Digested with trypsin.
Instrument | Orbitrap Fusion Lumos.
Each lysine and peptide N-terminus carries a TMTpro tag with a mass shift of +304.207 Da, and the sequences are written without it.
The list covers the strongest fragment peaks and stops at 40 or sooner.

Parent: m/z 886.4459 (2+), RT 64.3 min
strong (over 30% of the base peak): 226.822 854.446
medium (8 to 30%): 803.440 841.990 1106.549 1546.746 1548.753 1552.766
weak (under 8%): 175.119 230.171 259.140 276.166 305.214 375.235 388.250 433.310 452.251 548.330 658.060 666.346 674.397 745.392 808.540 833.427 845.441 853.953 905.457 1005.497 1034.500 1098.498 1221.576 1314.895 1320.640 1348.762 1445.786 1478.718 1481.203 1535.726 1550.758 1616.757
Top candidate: M[+15.9949]VDTSDEWIVTR
How sure: 99%
Alternatives: nothing close
Molecular formula: C70[13C]7H123N17[15N]2O26S; Mass error: -0.6 ppm; Share of listed intensity explained: 57%; Bond coverage: 9 of 11; Observed mass: 1770.877 Da; Order not fixed by the main ion series: S5-D6, W8-I9
Fragment matches:
y1: 175.119
y2-NH3: 259.140
y2: 276.166
intact tag: 305.214
y3: 375.235
b1: 452.251
b3: 666.346
y5: 674.397
y6: 803.440
precursor-CH4SO 2+: 854.446
b6-CH4SO: 905.457
y8: 1005.497
b7-CH4SO: 1034.500
b7: 1098.498
y9: 1106.549
y10: 1221.576
y11: 1320.640
b10-H2O: 1478.718